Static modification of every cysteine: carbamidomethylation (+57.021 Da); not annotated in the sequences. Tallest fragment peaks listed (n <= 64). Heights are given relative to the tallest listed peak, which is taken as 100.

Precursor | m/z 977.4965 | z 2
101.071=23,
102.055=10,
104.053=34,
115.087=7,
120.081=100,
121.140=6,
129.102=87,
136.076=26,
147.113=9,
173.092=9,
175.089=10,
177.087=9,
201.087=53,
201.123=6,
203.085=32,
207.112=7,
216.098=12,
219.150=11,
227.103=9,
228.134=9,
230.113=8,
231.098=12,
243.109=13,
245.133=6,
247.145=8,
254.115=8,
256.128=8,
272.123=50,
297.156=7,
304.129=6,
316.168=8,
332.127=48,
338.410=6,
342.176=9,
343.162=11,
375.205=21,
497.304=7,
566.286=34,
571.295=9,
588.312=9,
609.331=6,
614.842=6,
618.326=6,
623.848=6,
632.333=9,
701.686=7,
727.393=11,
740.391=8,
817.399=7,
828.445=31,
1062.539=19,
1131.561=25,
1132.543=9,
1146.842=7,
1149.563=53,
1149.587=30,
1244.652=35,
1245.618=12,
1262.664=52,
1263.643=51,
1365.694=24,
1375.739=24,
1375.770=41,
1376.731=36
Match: KPASITETSFSLLMAEAAS
Confidence in the match: very likely, 90%
Could also be: none
Precursor mass error: +1.0 ppm
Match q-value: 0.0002
Protein's organism: Homo sapiens
Neutral mass: 1952.978 Da
Fragment matches: 102.055 immonium E; 104.053 immonium M; 120.081 immonium F; 177.087 y2; 230.113 y3-H2O; 254.115 internal AEA-H2O; 256.128 internal PAS; 272.123 internal AEA; 316.168 internal LMA; 332.127 internal MAE; 343.162 internal AEAA; 497.304 b5; 566.286 b11-H2O++; 727.393 b7; 828.445 b8; 1062.539 b10; 1131.561 b11-H2O; 1132.543 b11-NH3; 1149.587 b11; 1244.652 b12-H2O; 1245.618 b12-NH3; 1262.664 b12; 1375.739 b13; 1376.731 b13 iso1

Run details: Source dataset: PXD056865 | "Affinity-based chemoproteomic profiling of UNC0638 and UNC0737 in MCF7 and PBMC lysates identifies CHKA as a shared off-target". organism=Homo sapiens. The sample: strain: MCF7; material: whole cell lysate; extract: affinity pull-down on immobilised UNC0965 (biotinylated UNC0638). Cleaved with trypsin. Note that the instrument was Q Exactive. The peak lists were processed by MaxQuant, which moves fragments of known charge to their 1+ m/z.